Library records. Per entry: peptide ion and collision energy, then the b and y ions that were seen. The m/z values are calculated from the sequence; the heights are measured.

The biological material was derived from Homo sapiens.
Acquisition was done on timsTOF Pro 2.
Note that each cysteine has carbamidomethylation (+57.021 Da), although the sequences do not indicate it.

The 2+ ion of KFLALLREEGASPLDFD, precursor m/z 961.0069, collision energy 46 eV
389.255 58 b3
573.376 90 b5
606.277 81 y5
686.460 100 b6
693.309 74 y6
821.368 59 y8
842.561 63 b7
971.604 86 b8
1100.646 74 b9
1157.668 29 b10
1228.705 24 b11
1235.554 100 y11
1315.737 77 b12
1348.638 55 y12
1461.722 24 y13
1532.759 42 y14
1640.901 13 b15
1645.843 44 y15

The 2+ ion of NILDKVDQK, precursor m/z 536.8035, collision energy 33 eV
341.218 61 b3
390.198 52 y3
456.245 36 b4
489.267 10 y4
732.389 27 y6
798.436 34 b7
845.473 100 y7
926.494 68 b8
958.557 33 y8

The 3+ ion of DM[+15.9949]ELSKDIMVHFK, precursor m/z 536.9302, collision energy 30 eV
392.112 17 b3
431.240 59 y3
530.309 36 y4
552.797 72 y9^2
592.228 52 b5
658.305 65 b11^2
661.349 100 y5
673.860 61 y11^2
720.323 51 b6
774.433 37 y6
835.350 32 b7
889.460 47 y7
948.434 45 b8
1017.555 44 y8

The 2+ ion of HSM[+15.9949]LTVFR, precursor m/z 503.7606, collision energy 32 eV
225.098 62 b2
421.256 72 y3
485.218 68 b4
522.303 60 y4
635.388 43 y5
685.334 75 b6
782.423 100 y6
869.455 60 y7

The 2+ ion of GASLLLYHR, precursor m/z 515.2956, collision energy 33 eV
312.178 100 y2
329.182 64 b4
475.241 76 y3
588.325 91 y4
701.409 46 y5
814.493 38 y6
901.525 33 y7